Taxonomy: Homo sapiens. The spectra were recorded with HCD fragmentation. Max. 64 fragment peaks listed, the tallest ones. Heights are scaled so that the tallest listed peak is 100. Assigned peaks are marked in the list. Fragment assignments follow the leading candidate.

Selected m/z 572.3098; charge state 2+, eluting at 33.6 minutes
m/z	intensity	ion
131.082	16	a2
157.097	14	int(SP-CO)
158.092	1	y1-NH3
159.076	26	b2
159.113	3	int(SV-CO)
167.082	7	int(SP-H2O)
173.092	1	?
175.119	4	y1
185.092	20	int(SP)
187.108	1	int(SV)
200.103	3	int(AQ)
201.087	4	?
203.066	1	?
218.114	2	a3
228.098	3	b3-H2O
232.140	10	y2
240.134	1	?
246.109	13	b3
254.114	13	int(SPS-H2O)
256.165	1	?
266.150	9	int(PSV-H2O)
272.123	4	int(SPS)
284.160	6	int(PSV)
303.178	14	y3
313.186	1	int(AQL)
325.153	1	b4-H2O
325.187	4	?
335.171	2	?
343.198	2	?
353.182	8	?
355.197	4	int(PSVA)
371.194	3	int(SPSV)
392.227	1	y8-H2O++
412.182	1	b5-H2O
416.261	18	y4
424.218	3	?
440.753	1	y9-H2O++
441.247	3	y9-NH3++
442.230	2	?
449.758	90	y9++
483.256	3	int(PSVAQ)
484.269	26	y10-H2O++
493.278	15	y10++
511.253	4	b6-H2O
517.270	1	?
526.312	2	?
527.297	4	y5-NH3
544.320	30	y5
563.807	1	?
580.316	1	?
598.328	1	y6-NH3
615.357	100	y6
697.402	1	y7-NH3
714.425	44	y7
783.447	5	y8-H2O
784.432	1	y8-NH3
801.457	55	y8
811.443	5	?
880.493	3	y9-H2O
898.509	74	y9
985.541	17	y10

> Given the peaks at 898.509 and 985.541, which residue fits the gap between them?
It works out to 87.032, which fits serine (S) (residue mass 87.032).

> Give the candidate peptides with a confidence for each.
SASPSVAQLAGR (near certain)

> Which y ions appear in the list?
y1, y2, y3, y4, y5, y6, y7, y8, y9 and y10.

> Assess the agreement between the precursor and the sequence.
The theoretical value, m/z 572.3095, yields a relative error of +0.6 ppm.